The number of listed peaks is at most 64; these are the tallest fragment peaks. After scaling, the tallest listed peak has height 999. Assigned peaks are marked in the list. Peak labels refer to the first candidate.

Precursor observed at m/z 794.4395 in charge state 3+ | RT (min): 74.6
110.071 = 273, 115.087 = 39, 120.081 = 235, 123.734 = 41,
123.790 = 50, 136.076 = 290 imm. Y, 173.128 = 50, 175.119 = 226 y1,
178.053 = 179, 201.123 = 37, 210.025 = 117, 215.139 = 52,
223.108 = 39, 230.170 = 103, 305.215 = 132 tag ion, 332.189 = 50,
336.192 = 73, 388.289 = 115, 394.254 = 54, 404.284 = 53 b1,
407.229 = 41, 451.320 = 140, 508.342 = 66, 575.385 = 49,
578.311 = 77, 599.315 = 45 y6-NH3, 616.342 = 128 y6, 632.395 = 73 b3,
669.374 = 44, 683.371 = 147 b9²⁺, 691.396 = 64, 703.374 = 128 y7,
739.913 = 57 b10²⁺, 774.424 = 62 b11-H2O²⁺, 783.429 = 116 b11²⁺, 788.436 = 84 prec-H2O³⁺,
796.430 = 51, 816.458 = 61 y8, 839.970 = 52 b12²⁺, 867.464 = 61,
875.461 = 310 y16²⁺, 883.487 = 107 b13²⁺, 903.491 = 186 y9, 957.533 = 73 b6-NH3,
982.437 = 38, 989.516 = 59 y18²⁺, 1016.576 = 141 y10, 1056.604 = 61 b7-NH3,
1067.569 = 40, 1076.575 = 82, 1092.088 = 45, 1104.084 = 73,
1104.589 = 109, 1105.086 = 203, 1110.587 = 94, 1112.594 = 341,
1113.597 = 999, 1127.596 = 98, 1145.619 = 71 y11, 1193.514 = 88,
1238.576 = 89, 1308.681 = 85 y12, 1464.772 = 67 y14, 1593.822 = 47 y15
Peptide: [TMTpro]-VIDREGVYEISLSPTGVSR - 0.99
Modified residues: a TMTpro tag on the N-terminus
Theoretical neutral mass: 2380.2923 Da
Precursor mass error: +1.8 ppm
Cleavages seen: 12 of 18
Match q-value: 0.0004
Protein: Alpha-ketoglutarate-dependent dioxygenase alkB homolog 3 (Alkbh3, Q8K1E6)
Location: 71-89
Measured neutral mass: 2380.297 Da

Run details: Organisms in this study: Acyrthosiphon pisum and Mus musculus. The study introduces SDC-ACE, an enrichment method for S-palmitoylated peptides based on their co-precipitation with sodium deoxycholate under acidic conditions. It is applied to mouse brain, to six mouse tissues compared by TMTpro labelling, and to brains of diabetic db/db mice versus wild type. Sample details: material: tissue membrane protein fraction (pooled TMT mix of six tissues); tmt channels: kidney, heart, brain, liver, brown adipose tissue, white adipose tissue (2 replicates each), tissue mixture; extract: SDC-ACE enriched de-palmitoylated peptides; method: TMTpro labelling, high pH RP fractionation, Orbitrap Exploris 480, HCD; fraction: high pH fraction 04. The proteins had been digested by trypsin. The spectra were recorded with HCD fragmentation.